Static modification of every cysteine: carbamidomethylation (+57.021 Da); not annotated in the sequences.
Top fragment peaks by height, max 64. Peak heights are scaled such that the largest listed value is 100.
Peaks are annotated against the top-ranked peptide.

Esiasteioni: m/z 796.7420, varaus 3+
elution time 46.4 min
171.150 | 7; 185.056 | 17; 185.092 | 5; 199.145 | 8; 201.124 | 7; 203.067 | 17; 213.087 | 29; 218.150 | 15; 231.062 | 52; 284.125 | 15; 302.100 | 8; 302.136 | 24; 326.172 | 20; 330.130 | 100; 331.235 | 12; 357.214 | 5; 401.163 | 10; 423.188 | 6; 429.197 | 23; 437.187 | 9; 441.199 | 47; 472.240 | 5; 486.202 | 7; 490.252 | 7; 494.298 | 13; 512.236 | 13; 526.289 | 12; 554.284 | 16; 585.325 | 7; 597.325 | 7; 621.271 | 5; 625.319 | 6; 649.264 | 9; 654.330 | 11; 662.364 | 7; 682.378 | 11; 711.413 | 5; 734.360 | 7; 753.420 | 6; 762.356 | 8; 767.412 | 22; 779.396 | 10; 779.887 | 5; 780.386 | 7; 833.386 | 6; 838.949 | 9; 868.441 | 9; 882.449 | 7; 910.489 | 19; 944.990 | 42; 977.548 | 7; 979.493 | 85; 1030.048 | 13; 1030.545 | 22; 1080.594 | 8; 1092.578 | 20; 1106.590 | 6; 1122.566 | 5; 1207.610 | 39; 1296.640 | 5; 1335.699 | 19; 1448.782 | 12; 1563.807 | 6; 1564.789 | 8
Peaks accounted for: y2 (218.150), y3 (331.235), y4 (494.298), y5 (654.330), y6 (767.412), y7 (882.449), y8 (979.493), y8++ (490.252), y9 (1092.578), y10 (1207.610), y11 (1335.699), y12 (1448.782), y13 (1563.807), y14++ (838.949), y16++ (944.990), y18++ (1030.048), b2 (231.062), b3 (330.130), b4 (429.197), b12 (1296.640), y2-NH3 (201.124), a2 (203.067), a3 (302.136), internal-VV-CO (171.150), internal-PD-CO (185.092), internal-VV (199.145), internal-PD (213.087), internal-APD (284.125), internal-PDL (326.172), internal-DLK (357.214), internal-LCY (437.187), internal-PDLD (441.199), internal-DLKD (472.240), internal-PDLC (486.202), internal-PDLDL (554.284), internal-PDLCY (649.264), internal-PDLDLK (682.378), y18++ M+1 (1030.545)
Peptide: DDVVAPDLDLKDIPDLCYLAK
Estimated confidence: 0.99
Modified residues: only the fixed ones; Molecular formula: C106H170N24O36S; Calculated mass: 2387.1930 Da; Error: +4.7 ppm; Matched intensity: 79%; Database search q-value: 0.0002; Precursor neutral mass: 2387.204 Da

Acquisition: Organism(s): Sus scrofa domesticus. Sample details: material: decellularized heart extracellular matrix hydrogel. The peptides come from proteins digested with trypsin. Note that the data were acquired on Q Exactive HF with HCD fragmentation.